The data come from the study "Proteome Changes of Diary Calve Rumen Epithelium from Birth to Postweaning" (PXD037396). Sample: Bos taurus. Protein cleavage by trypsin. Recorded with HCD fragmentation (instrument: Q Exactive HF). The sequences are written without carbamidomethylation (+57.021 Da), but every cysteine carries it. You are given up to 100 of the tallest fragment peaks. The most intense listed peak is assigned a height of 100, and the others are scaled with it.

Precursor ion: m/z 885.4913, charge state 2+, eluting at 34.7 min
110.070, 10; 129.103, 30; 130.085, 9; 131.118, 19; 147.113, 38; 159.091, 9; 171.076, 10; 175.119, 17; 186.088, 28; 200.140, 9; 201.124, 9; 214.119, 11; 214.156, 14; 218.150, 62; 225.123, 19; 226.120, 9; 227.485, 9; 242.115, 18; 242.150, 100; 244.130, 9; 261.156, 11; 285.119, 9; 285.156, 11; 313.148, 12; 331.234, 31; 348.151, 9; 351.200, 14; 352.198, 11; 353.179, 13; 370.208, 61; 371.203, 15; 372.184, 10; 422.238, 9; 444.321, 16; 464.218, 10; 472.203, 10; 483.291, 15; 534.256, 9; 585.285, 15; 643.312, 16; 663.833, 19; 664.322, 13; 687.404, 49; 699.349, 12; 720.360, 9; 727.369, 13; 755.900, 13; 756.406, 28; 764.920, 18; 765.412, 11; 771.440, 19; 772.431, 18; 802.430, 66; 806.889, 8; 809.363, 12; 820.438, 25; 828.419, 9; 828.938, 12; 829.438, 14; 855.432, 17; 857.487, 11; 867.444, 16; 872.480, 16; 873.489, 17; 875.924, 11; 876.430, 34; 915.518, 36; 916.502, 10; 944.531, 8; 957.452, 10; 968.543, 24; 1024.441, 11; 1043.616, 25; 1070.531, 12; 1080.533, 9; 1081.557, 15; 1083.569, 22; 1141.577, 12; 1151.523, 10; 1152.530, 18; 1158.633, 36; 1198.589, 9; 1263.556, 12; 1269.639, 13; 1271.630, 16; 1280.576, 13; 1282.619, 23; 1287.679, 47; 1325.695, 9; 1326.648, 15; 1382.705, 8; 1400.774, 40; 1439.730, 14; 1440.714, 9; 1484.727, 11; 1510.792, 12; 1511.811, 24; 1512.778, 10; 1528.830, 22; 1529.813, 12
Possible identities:
#1 LQQLEDKLN[Deamidated]NELLAK - 0.99
Mods: deamidation on N9
Elemental formula: C77H132N20O27
Calculated mass: 1768.9571 Da
Precursor mass error: +6.2 ppm
Intensity explained: 57%
From protein: Alpha-1-antiproteinase (SERPINA1, P34955)
Location: 282-296
Protein's organism: Bos taurus
Observed mass: 1768.968 Da
Labelled peaks:
- 242.150: b2
- 802.430: y7
- 218.150: y2
- 370.208: b3
- 687.404: y6
- 1287.679: y11
- 1400.774: y12
- 147.113: y1
- 1158.633: y10
- 915.518: y8
- 331.234: y3
- 129.103: y1-H2O
- 756.406: y13-NH3 2+
- 820.438: y14-NH3 2+
- 1043.616: y9
- 1511.811: y13-NH3
- 968.543: b8
- 1083.569: b9
- 1528.830: y13
- 225.123: b2-NH3
- 663.833: b11 2+
- 764.920: y13 2+
- 444.321: y4
- 483.291: b4
- 1326.648: b11
- 214.156: a2
- 829.438: y14 2+ iso1
- 1439.730: b12
- 353.179: b3-NH3
- 755.900: y13-H2O 2+
- 727.369: b6
- 1510.792: y13-H2O
- 828.938: y14 2+
- 352.198: b3-H2O
- 472.203: int LN[Deamidated]NE
- 720.360: b12 2+
- 201.124: y2-NH3
- 200.140: y2-H2O
- 244.130: int DK
- 130.085: y1-NH3